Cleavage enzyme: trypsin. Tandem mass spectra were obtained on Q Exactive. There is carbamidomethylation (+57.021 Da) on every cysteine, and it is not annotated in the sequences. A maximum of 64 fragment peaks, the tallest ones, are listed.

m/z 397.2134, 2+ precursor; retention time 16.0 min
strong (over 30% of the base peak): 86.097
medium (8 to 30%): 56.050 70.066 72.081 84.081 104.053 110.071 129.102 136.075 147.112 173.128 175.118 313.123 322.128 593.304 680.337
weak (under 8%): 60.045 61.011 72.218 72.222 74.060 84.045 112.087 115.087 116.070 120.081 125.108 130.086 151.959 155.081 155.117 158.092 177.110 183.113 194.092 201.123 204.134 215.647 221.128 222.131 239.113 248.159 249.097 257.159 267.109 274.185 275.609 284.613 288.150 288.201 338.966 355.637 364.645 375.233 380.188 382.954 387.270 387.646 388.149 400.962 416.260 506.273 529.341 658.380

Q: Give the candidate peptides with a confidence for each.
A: LSSMTVR
P(correct): 99%

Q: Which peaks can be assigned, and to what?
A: y1 (175.118), y2 (274.185), y3 (375.233), y4 (506.273), y5 (593.304), y6 (680.337), b2 (201.123), y1-NH3 (158.092), y2-NH3 (257.159), b2-H2O (183.113), a2 (173.128), imm. S (60.045), imm. V (72.081), imm. T (74.060), imm. L/I (86.097), imm. M (104.053), imm. R-NH3 (112.087)

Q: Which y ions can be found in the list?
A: y1, y2, y3, y4, y5 and y6.

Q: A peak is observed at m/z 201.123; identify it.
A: m/z 201.123 is identified as b2, representing the first 2 residues (LS), charge 1+.

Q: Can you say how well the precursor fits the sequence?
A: The expected m/z is 397.2155, making the error -5.2 ppm.